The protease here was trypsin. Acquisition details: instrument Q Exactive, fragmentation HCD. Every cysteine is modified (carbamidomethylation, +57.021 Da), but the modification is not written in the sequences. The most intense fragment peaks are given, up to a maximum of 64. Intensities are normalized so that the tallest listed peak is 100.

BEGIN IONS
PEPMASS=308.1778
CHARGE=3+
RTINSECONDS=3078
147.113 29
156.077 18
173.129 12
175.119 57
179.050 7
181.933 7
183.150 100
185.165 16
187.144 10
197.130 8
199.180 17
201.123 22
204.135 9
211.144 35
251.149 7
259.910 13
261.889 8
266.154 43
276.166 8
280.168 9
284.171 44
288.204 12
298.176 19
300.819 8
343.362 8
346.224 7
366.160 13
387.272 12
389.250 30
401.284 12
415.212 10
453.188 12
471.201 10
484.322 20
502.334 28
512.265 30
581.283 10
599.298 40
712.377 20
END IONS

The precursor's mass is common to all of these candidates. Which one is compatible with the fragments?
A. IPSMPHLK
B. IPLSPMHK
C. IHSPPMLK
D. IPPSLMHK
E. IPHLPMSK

Pick B, IPLSPMHK. Matched ions (b and y): 4 for A, 7 for B, 2 for C, 5 for D and 3 for E.

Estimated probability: 99%
Ions assigned: 147.113 = y1, 284.171 = y2, 415.212 = y3, 512.265 = y4, 599.298 = y5, 712.377 = y6, 211.144 = b2, 581.283 = y5-H2O, 183.150 = a2, 173.129 = LS-CO internal, 201.123 = LS internal, 280.168 = PLS-H2O internal, 298.176 = PLS internal, 366.160 = PMH internal, 453.188 = SPMH internal